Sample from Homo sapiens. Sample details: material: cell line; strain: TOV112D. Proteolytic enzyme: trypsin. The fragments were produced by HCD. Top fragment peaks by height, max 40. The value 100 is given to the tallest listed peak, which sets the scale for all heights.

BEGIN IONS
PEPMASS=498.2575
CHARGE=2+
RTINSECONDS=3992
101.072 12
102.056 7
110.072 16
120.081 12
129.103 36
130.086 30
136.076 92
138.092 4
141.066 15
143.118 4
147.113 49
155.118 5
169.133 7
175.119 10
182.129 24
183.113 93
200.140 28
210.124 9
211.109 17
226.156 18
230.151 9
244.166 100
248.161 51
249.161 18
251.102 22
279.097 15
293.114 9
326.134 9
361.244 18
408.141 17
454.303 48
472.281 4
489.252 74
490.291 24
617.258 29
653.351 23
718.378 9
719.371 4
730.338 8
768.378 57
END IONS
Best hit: QVDYEITK
P(correct): 99%
Modifications: none
Molecular formula: C44H70N10O16
Monoisotopic mass: 994.4971 Da
Precursor error: +3.3 ppm
Bond coverage: 6 of 7
Measured neutral mass: 994.500 Da
What each peak is: a(1) at 101.072, Imm-E at 102.056, y(1)-H2O at 129.103, y(1)-NH3 at 130.086, Imm-Y at 136.076, y(1) at 147.113, a(2) at 200.140, b(2)-H2O at 210.124, b(2)-NH3 at 211.109, y(2)-H2O at 230.151, y(2) at 248.161, DY-CO internal at 251.102, DY internal at 279.097, YE internal at 293.114, b(3)-NH3 at 326.134, y(3) at 361.244, DYE internal at 408.141, y(4)-H2O at 472.281, p-H2O(2+) at 489.252, y(4) at 490.291, b(5)-H2O at 617.258, y(5) at 653.351, b(6)-H2O at 730.338, y(6) at 768.378